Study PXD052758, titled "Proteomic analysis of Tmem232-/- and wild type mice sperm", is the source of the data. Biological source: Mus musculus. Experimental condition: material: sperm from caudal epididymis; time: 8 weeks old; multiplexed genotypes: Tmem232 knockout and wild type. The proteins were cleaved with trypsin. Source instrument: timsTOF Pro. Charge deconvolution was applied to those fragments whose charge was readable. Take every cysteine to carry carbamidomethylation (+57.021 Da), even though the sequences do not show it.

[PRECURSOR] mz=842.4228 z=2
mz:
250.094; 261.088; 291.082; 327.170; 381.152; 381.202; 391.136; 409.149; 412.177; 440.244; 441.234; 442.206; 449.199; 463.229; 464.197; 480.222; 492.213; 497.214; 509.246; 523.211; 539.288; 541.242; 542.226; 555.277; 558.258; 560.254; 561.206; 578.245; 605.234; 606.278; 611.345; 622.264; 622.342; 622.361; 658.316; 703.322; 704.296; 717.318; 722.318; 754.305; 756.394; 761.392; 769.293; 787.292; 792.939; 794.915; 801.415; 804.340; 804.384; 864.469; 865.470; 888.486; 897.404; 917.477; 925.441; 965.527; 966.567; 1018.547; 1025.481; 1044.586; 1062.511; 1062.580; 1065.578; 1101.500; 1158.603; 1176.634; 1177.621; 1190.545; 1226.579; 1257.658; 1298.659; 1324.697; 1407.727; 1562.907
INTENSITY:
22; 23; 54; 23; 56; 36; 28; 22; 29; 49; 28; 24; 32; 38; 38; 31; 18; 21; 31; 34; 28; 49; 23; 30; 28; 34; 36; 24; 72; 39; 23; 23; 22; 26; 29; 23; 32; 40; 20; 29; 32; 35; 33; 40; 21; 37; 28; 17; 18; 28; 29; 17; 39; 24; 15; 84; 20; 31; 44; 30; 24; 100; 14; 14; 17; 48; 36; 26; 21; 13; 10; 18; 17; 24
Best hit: VNM(ox)FNPTLEAQYIK (90%)
Mods: oxidation on M3
Molecular formula: C76H118N18O23S
Calculated monoisotopic mass: 1682.8338 Da
Bonds covered: 5 of 13
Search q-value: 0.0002
Source protein: Lactadherin (Mfge8, P21956)
Residues: 271-284
Organism: Mus musculus
Observed mass: 1682.831 Da
Interpreted peaks:
- 1062.580: y9
- 965.527: y8
- 605.234: b5-NH3
- 1176.634: y10
- 1044.586: y9-H2O
- 865.470: y7 isotope
- 864.469: y7
- 622.361: y5
- 1062.511: b9
- 622.264: b5
- 1158.603: y10-H2O